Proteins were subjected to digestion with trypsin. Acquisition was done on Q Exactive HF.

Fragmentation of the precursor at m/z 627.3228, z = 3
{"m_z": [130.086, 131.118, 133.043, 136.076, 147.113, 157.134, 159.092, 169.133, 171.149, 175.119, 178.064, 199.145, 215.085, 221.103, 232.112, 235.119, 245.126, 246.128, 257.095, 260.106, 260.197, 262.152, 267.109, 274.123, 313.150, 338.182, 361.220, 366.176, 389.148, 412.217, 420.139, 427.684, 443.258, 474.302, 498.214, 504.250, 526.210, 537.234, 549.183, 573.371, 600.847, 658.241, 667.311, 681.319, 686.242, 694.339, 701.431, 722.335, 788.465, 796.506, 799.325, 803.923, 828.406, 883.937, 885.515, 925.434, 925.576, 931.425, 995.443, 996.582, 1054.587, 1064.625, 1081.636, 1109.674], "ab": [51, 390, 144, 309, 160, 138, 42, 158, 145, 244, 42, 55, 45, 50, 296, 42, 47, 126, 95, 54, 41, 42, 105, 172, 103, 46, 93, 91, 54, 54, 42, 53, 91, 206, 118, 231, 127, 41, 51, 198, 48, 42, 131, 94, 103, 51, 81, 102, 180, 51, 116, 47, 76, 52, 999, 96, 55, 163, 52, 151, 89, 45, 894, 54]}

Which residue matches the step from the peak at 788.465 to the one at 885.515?
The separation is 97.050, consistent with proline (P) at residue mass 97.053.

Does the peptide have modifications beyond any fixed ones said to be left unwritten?
Yes (carbamidomethylation on C2 and carbamidomethylation on C3).

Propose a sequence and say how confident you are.
LC[Carbamidomethyl]C[Carbamidomethyl]VEHPVPSQVIVSR - firm

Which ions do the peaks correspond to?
[(133.043, "imm(C(cam))"), (175.119, "y1"), (232.112, "C[Carbamidomethyl]V-CO internal"), (235.119, "HP internal"), (245.126, "y2-NH3"), (246.128, "a2"), (260.106, "C[Carbamidomethyl]V internal"), (262.152, "y2"), (267.109, "EH internal"), (274.123, "b2"), (313.150, "PSQ internal"), (361.220, "y3"), (366.176, "VEH internal"), (389.148, "C[Carbamidomethyl]VE internal"), (412.217, "VPSQ internal"), (420.139, "C[Carbamidomethyl]C[Carbamidomethyl]V internal"), (443.258, "y8++"), (474.302, "y4"), (526.210, "C[Carbamidomethyl]VEH internal"), (549.183, "C[Carbamidomethyl]C[Carbamidomethyl]VE internal"), (573.371, "y5"), (600.847, "y11-H2O++"), (701.431, "y6"), (788.465, "y7"), (799.325, "b6"), (803.923, "y14++"), (883.937, "y15++"), (885.515, "y8"), (995.443, "b8"), (1081.636, "y10")]

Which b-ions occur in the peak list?
b2, b6 and b8.

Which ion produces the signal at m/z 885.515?
m/z 885.515 is y8: the last 8 residues (PSQVIVSR), charge 1+.

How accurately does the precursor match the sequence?
The theoretical m/z is 627.3221, which gives an error of +1.1 ppm.

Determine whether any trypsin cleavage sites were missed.
No site was missed.